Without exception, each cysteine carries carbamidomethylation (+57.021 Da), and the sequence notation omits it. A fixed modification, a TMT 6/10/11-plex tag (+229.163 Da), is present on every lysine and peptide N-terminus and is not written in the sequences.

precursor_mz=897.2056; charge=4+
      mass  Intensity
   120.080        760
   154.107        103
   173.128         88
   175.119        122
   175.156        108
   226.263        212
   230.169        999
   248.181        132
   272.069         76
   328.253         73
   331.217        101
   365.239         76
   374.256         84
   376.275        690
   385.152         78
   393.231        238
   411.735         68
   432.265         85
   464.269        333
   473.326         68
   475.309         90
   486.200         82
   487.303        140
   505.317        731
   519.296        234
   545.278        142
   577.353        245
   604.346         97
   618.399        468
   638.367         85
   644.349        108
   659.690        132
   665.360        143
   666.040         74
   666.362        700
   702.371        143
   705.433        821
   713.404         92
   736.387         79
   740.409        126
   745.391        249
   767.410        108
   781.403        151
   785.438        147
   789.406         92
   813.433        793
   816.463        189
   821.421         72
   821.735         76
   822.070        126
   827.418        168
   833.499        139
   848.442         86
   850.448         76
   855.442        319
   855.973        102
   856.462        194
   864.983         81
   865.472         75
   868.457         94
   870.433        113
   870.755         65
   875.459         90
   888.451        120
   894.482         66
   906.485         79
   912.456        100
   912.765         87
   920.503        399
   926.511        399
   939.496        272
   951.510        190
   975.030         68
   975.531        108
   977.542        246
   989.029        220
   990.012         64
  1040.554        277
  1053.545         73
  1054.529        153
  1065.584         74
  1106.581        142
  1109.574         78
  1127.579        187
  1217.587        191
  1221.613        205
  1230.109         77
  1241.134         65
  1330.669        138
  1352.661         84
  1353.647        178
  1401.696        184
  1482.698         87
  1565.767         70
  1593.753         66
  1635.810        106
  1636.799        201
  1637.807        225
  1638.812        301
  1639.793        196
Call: TTSFFLNSPEKEHQEMDEGSQSLEK (99%)
Molecular formula: C147[13C]12H248N35[15N]3O53S
Backbone bonds with an ion: 21 of 24
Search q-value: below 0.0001
Protein's organism: Homo sapiens
Fragment annotation:
120.080,imm(F)
230.169,cleaved tag
331.217,b(1)
376.275,y(1)
432.265,b(2)
487.303,y(2)-H2O
505.317,y(2)
519.296,b(3)
545.278,y(8)-NH3(2+)
618.399,y(3)
638.367,a(4)
659.690,b(13)(3+)
666.362,b(4)
702.371,b(14)(3+)
705.433,y(4)
713.404,int. PEKE
745.391,b(15)(3+)
785.438,a(5)
813.433,b(5)
816.463,y(5)-NH3
827.418,b(17)(3+)
833.499,y(5)
855.973,b(11)(2+)
870.433,b(18)(3+)
920.503,b(12)(2+)
926.511,b(6)
977.542,y(7)
989.029,b(13)(2+)
1040.554,b(7)
1106.581,y(8)
1109.574,b(8)-H2O
1127.579,b(8)
1221.613,y(9)
1230.109,y(17)(2+)
1330.669,y(19)(2+)
1352.661,y(10)

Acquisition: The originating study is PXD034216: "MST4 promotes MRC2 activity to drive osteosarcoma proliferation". The specimen is from Homo sapiens. Conditions of this sample: strain: SaOS-2; material: osteosarcoma cells; tmt mix: MST4 overexpression and empty vector control, three replicates each. The peptides come from proteins digested with trypsin. Data were collected with HCD fragmentation on Orbitrap Fusion.